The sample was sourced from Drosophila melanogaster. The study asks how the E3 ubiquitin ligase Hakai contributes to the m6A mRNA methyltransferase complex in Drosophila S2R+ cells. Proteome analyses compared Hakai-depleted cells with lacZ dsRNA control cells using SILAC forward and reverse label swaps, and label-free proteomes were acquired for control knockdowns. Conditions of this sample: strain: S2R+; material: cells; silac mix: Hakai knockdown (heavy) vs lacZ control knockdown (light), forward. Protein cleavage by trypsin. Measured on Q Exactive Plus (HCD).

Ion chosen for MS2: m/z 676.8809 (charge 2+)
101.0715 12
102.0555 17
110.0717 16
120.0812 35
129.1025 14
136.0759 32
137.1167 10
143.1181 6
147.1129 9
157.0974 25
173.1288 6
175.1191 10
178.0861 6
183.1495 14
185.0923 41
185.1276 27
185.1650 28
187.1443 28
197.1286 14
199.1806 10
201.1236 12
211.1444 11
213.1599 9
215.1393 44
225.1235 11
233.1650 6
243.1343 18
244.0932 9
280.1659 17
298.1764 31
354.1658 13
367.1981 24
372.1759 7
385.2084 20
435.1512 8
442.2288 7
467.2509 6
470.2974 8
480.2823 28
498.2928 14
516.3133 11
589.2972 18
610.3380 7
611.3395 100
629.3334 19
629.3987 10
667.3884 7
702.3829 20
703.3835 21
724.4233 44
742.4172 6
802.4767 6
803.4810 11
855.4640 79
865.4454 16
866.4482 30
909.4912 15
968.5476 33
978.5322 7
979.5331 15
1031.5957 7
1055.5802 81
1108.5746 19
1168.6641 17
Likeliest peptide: SPISLMIPITDR(+10.01)
Estimated confidence: very strong
Other possibilities: nothing close
Modified residues: a heavy SILAC label on R12 | Molecular formula: C53[13C]6H103N11[15N]4O18S | Theoretical neutral mass: 1351.7409 Da | Mass error: +4.7 ppm | From protein: WD repeat-containing protein 55 homolog (CG14722, Q8T088) | Protein's organism: Drosophila melanogaster | Neutral mass: 1351.747 Da | Order not fixed by the main ion series: S1-P2, P8-D11
Fragment matches: 157.0974 a2 | 173.1288 internal IS-CO | 183.1495 internal PI-CO | 185.0923 b2 | 185.1276 y1 | 187.1443 internal IT-CO | 197.1286 internal IT-H2O | 201.1236 internal IS | 211.1444 internal PI | 215.1393 internal IT | 280.1659 b3-H2O | 298.1764 b3 | 367.1981 b4-H2O | 385.2084 b4 | 470.2974 a5 | 480.2823 b5-H2O | 498.2928 b5 | 611.3395 y5 | 629.3334 b6 | 724.4233 y6 | 742.4172 b7 | 855.4640 y7 | 968.5476 y8 | 1055.5802 y9 | 1168.6641 y10